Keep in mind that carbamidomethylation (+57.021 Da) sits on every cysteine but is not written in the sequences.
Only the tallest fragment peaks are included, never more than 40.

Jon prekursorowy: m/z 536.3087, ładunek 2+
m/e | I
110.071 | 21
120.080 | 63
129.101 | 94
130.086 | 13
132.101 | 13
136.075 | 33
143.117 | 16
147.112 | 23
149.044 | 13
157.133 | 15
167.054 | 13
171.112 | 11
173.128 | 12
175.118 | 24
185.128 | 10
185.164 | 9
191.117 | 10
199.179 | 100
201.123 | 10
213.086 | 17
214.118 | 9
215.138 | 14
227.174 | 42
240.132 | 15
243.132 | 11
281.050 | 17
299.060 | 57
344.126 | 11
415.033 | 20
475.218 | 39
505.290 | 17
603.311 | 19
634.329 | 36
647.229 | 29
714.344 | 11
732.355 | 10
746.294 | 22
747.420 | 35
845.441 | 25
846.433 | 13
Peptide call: IILEPMDLK, 70%; LLLEKPDML, 15%
Different peptides fit this precursor.
Fragment matches under the best match:
a2 199.179
y1-H2O 129.101
b2 227.174
y7 845.441
y1 147.112
y5 603.311
y1-NH3 130.086
PMD internal 344.126
y6-H2O 714.344
y6 732.355

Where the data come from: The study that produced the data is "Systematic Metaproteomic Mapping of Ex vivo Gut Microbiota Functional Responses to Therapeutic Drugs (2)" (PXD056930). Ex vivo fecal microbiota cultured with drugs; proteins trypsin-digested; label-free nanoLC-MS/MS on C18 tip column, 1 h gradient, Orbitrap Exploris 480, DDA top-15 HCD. The digesting enzyme was trypsin. For these measurements the instrument was Orbitrap Exploris 480 and fragmentation was done by HCD.